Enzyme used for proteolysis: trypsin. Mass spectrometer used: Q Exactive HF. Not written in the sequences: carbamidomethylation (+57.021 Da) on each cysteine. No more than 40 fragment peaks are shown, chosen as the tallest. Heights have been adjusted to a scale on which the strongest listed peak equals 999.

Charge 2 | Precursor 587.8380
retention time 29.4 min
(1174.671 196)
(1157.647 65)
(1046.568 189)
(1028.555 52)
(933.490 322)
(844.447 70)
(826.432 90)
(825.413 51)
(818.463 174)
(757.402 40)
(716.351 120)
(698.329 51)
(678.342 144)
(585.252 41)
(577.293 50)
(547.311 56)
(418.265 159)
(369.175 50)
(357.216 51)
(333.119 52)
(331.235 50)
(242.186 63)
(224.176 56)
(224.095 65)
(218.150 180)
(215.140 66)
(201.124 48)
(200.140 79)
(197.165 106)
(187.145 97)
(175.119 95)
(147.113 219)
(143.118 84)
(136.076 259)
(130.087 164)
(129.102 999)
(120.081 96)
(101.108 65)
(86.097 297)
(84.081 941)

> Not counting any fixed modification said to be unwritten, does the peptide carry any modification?
None.

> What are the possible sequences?
#1 KIDTGIEASLK [95%]
#2 KIDTGIESALK [5%]
The order of two neighbouring residues is in doubt.

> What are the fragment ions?
84.08 imm. K-NH3, 86.10 imm. L/I, 101.11 a1, 129.10 y1-H2O, 130.09 y1-NH3, 147.11 y1, 224.18 b2-H2O, 242.19 b2, 357.22 b3, 418.27 y4, 547.31 y5, 757.40 b7, 818.46 y8, 933.49 y9, 1028.56 b10, 1046.57 y10, 1174.67 parent